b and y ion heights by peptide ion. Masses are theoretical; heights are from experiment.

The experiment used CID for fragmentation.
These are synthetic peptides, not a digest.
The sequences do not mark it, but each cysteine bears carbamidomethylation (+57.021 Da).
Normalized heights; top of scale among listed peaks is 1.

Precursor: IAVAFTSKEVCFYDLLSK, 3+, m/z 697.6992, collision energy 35
230.660;0.01 <y4++>
234.145;0.02 <y2+>
284.197;0.07 <b3+>
288.174;0.01 <y5++>
347.229;0.02 <y3+>
355.234;0.08 <b4+>
369.705;0.01 <y6++>
409.742;0.01 <b8++>
443.239;0.04 <y7++>
460.313;0.06 <y4+>
474.263;0.09 <b9++>
502.302;0.12 <b5+>
523.798;0.25 <b10++>
572.789;0.06 <y9++>
575.340;0.08 <y5+>
603.813;0.11 <b11++>
677.347;0.10 <b12++>
690.382;0.01 <b7+>
738.403;0.21 <y6+>
744.874;0.22 <y12++>
758.879;0.02 <b13++>
795.398;0.59 <y13++>
818.477;0.02 <b8+>
868.932;1.00 <y14++>
872.934;0.07 <b15++>
885.472;0.25 <y7+>
929.476;0.14 <b16++>
947.520;0.18 <b9+>
972.992;0.02 <b17++>
1045.502;0.21 <y8+>
1046.588;0.25 <b10+>
1144.571;0.02 <y9+>
1206.619;0.03 <b11+>
1273.613;0.01 <y10+>
1353.687;0.01 <b12+>

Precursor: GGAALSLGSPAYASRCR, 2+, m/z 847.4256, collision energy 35
257.124;0.09 <b4+>
335.150;0.23 <y2+>
370.208;0.10 <b5+>
457.241;0.18 <b6+>
490.740;0.29 <y8++>
491.251;0.03 <y3+>
534.256;0.21 <y9++>
570.325;0.13 <b7+>
578.283;0.11 <y4+>
619.309;0.25 <y11++>
627.346;0.20 <b8+>
649.320;0.20 <y5+>
662.825;0.45 <y12++>
680.354;0.10 <b15++>
714.378;0.13 <b9+>
719.367;0.40 <y13++>
754.886;0.52 <y14++>
760.370;0.10 <b16++>
790.404;0.41 <y15++>
811.431;1.00 <b10+>
812.383;0.50 <y6+>
818.915;0.15 <y16++>
882.468;0.05 <b11+>
883.420;0.42 <y7+>
980.473;0.47 <y8+>
1045.531;0.09 <b12+>
1067.505;0.16 <y9+>
1124.527;0.41 <y10+>
1203.600;0.05 <b14+>
1237.611;0.09 <y11+>
1324.643;0.23 <y12+>
1359.702;0.08 <b15+>
1437.727;0.02 <y13+>
1508.764;0.02 <y14+>
1519.732;0.27 <b16+>

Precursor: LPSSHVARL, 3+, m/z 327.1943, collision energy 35
132.102;0.01 <y1+>
180.124;0.01 <y3++>
211.144;0.02 <b2+>
229.658;0.01 <y4++>
261.637;0.02 <b5++>
288.203;0.01 <y2+>
298.176;0.09 <b3+>
298.187;0.09 <y5++>
311.171;0.01 <b6++>
341.703;0.01 <y6++>
346.690;0.01 <b7++>
359.240;0.02 <y3+>
385.208;0.21 <b4+>
385.219;0.21 <y7++>
424.741;0.03 <b8++>
433.746;1.00 <y8++>
458.309;0.01 <y4+>
522.267;0.01 <b5+>
595.367;0.01 <y5+>
621.336;0.01 <b6+>
682.399;0.01 <y6+>
692.373;0.01 <b7+>
769.432;0.01 <y7+>

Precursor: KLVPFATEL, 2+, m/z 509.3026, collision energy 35
219.657;0.01 <b4++>
242.186;0.02 <b2+>
261.145;0.03 <y2+>
293.192;0.01 <b5++>
328.710;0.01 <b6++>
341.255;0.78 <b3+>
362.192;0.07 <y3+>
379.234;0.01 <b7++>
433.229;0.03 <y4+>
438.307;0.01 <b4+>
443.755;0.08 <b8++>
580.298;0.01 <y5+>
585.376;0.04 <b5+>
656.413;0.12 <b6+>
677.350;1.00 <y6+>
757.461;0.11 <b7+>
776.419;0.03 <y7+>
886.503;0.18 <b8+>
889.503;0.01 <y8+>

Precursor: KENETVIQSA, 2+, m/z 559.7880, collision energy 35
177.087;0.17 <y2+>
258.145;0.01 <b2+>
305.146;0.29 <y3+>
351.177;0.01 <b6++>
372.188;0.02 <b3+>
407.719;0.08 <b7++>
418.230;0.53 <y4+>
471.748;0.15 <b8++>
501.230;0.14 <b4+>
515.264;0.82 <b9++>
517.298;0.08 <y5+>
602.278;0.12 <b5+>
618.346;0.08 <y6+>
701.346;1.00 <b6+>
747.388;0.01 <y7+>
814.430;0.78 <b7+>
861.431;0.02 <y8+>
942.489;0.71 <b8+>
990.474;0.01 <y9+>
1029.521;0.01 <b9+>

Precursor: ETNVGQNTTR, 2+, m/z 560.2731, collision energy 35
175.119;0.03 <y1+>
231.098;0.03 <b2+>
276.167;0.06 <y2+>
345.140;0.02 <b3+>
377.214;0.04 <y3+>
444.209;0.14 <b4+>
445.228;0.10 <y8++>
491.257;0.16 <y4+>
495.752;0.01 <y9++>
501.230;0.10 <b5+>
619.316;0.20 <y5+>
676.337;1.00 <y6+>
743.332;0.01 <b7+>
775.406;0.11 <y7+>
889.449;0.10 <y8+>
945.427;0.03 <b9+>

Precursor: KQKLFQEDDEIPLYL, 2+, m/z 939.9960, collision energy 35
295.165;0.07 <y2+>
385.256;0.01 <b3+>
408.249;0.01 <y3+>
498.340;0.02 <b4+>
505.302;0.49 <y4+>
509.272;0.01 <b8++>
618.386;0.05 <y5+>
631.307;0.01 <b10++>
645.408;0.04 <b5+>
687.849;0.03 <b11++>
736.375;0.07 <b12++>
747.429;0.01 <y6+>
773.467;0.05 <b6+>
792.917;0.27 <b13++>
862.456;0.01 <y7+>
874.449;1.00 <b14++>
875.949;0.05 <y14++>
902.509;0.05 <b7+>
977.483;0.01 <y8+>
1017.536;0.09 <b8+>
1106.525;0.01 <y9+>
1132.563;0.11 <b9+>
1234.584;0.02 <y10+>
1261.606;0.07 <b10+>
1374.690;0.93 <b11+>
1381.652;0.01 <y11+>
1471.743;0.01 <b12+>
1494.736;0.01 <y12+>
1584.827;0.02 <b13+>
1622.831;0.02 <y13+>
1747.890;0.01 <b14+>
1750.890;0.01 <y14+>

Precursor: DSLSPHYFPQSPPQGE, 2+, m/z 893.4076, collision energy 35
316.150;0.01 <b3+>
333.140;0.01 <y3+>
403.182;0.02 <b4+>
430.193;0.12 <y4+>
474.217;0.01 <b8++>
500.235;0.01 <b5+>
522.743;0.01 <b9++>
527.246;1.00 <y5+>
614.278;0.26 <y6+>
630.288;0.01 <b11++>
637.294;0.02 <b6+>
678.815;0.01 <b12++>
692.320;0.09 <y12++>
727.341;0.02 <b13++>
735.836;0.21 <y13++>
742.337;0.02 <y7+>
791.370;0.21 <b14++>
792.378;0.10 <y14++>
800.357;0.11 <b7+>
819.881;0.21 <b15++>
835.894;0.11 <y15++>
839.389;0.79 <y8+>
947.426;0.73 <b8+>
986.458;0.09 <y9+>
1044.479;0.02 <b9+>
1149.521;0.02 <y10+>
1172.537;0.29 <b10+>
1259.569;0.78 <b11+>
1286.580;0.01 <y11+>
1356.622;0.03 <b12+>
1383.633;0.06 <y12+>
1453.675;0.01 <b13+>
1470.665;0.02 <y13+>
1581.733;0.01 <b14+>
1583.749;0.01 <y14+>
1638.755;0.01 <b15+>

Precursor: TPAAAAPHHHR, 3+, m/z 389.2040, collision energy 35
175.119;0.13 <y1+>
199.108;0.11 <b2+>
225.122;0.04 <y3++>
270.145;0.09 <b3+>
293.651;0.04 <y4++>
312.178;0.26 <y2+>
341.182;0.14 <b4+>
342.178;0.16 <y5++>
359.188;0.19 <b8++>
377.696;0.58 <y6++>
413.215;0.14 <y7++>
427.717;0.12 <b9++>
448.734;0.44 <y8++>
449.237;0.44 <y3+>
483.256;0.04 <b6+>
484.252;1.00 <y9++>
496.246;0.08 <b10++>
532.779;0.18 <y10++>
580.309;0.02 <b7+>
586.296;0.02 <y4+>
683.348;0.02 <y5+>

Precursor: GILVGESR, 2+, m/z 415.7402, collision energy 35
171.113;0.16 <b2+>
175.119;0.01 <y1+>
262.151;0.04 <y2+>
274.145;0.01 <y5++>
284.197;0.39 <b3+>
330.687;0.47 <y6++>
383.265;0.69 <b4+>
387.229;0.02 <y7++>
391.194;0.07 <y3+>
440.287;0.05 <b5+>
448.215;1.00 <y4+>
547.283;0.57 <y5+>
569.329;0.03 <b6+>
656.361;0.01 <b7+>
660.367;0.48 <y6+>

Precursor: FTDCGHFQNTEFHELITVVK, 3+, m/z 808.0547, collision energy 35
246.181;0.07 <y2+>
249.123;0.07 <b2+>
280.194;0.01 <y5++>
345.250;0.04 <y3+>
364.150;0.05 <b3+>
401.258;0.02 <y7++>
433.169;0.06 <b7++>
446.297;0.11 <y4+>
469.787;0.15 <y8++>
497.198;0.05 <b8++>
524.181;0.06 <b4+>
543.321;0.25 <y9++>
554.219;0.04 <b9++>
559.381;0.12 <y5+>
581.202;0.10 <b5+>
604.743;0.08 <b10++>
658.366;0.17 <y11++>
669.264;0.19 <b11++>
672.465;0.54 <y6+>
715.388;0.32 <y12++>
718.261;0.37 <b6+>
779.417;1.00 <y13++>
801.508;0.35 <y7+>
811.328;0.06 <b13++>
852.951;0.63 <y14++>
865.330;0.12 <b7+>
875.849;0.74 <b14++>
921.481;0.39 <y15++>
932.391;0.65 <b15++>
938.567;0.45 <y8+>
949.992;0.42 <y16++>
988.933;0.52 <b16++>
993.388;0.22 <b8+>
1039.457;0.32 <b17++>
1085.635;0.33 <y9+>
1087.520;0.80 <y18++>
1088.991;0.78 <b18++>
1107.431;0.14 <b9+>
1208.479;0.04 <b10+>
1214.678;0.14 <y10+>
1315.726;0.07 <y11+>
1337.521;0.23 <b11+>
1429.769;0.01 <y12+>
1484.590;0.15 <b12+>
1557.827;0.01 <y13+>
1704.896;0.01 <y14+>
1976.860;0.01 <b16+>

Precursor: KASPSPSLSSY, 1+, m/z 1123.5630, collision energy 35
356.145;0.01 <y3+>
384.224;0.05 <b4+>
469.229;0.02 <y4+>
471.256;0.12 <b5+>
556.261;0.01 <y5+>
568.309;0.02 <b6+>
653.314;0.79 <y6+>
655.341;0.05 <b7+>
740.346;0.17 <y7+>
768.425;0.32 <b8+>
837.399;1.00 <y8+>
855.457;0.26 <b9+>
924.431;0.66 <y9+>
942.489;0.26 <b10+>
995.468;0.10 <y10+>